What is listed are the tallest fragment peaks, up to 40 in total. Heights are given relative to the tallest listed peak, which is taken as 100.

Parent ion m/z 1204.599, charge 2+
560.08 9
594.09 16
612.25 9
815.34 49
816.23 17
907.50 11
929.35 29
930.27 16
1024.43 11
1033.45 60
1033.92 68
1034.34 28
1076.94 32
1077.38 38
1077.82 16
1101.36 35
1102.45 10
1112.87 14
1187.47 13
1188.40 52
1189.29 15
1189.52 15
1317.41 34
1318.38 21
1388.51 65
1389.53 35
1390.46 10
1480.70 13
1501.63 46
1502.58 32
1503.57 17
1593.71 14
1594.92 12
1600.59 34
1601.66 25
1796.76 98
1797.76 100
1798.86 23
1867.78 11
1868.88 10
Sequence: AIASPTAPVVLAESGDNPTGGGVGDR (0.99)
Modifications: none
Cleavages seen: 14 of 25
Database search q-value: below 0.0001
Observed mass: 2407.183 Da
Order not shown by the fragments: A1-I2, P5-T6, P8-V9, G15-D16, P18-G20, G21-R26
Marked peaks: y6 (560.08) | b7-H2O (594.09) | b7 (612.25) | y9 (815.34) | y9 isotope (816.23) | b10 (907.50) | y10 (929.35) | y10 isotope (930.27) | y22-H2O++ (1024.43) | y22++ (1033.92) | y23++ (1077.38) | y12 (1101.36) | y12 isotope (1102.45) | y24++ (1112.87) | y13 (1188.40) | y13 isotope (1189.29) | y14 (1317.41) | y14 isotope (1318.38) | y15 (1388.51) | y15 isotope (1389.53) | y16 (1501.63) | y16 isotope (1502.58) | b17 (1593.71) | y17 (1600.59) | y17 isotope (1601.66) | y19 (1796.76) | y19 isotope (1797.76) | y20 (1867.78) | y20 isotope (1868.88)

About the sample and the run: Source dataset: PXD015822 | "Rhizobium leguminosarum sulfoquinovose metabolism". The material is from Rhizobium cf. leguminosarum. Sample conditions: material: whole cell lysate; treatment: sulfoquinovose. Digest: trypsin. Spectra were acquired by CID fragmentation; the instrument was LTQ Orbitrap Elite. Fragment tolerance: 0.5 m/z.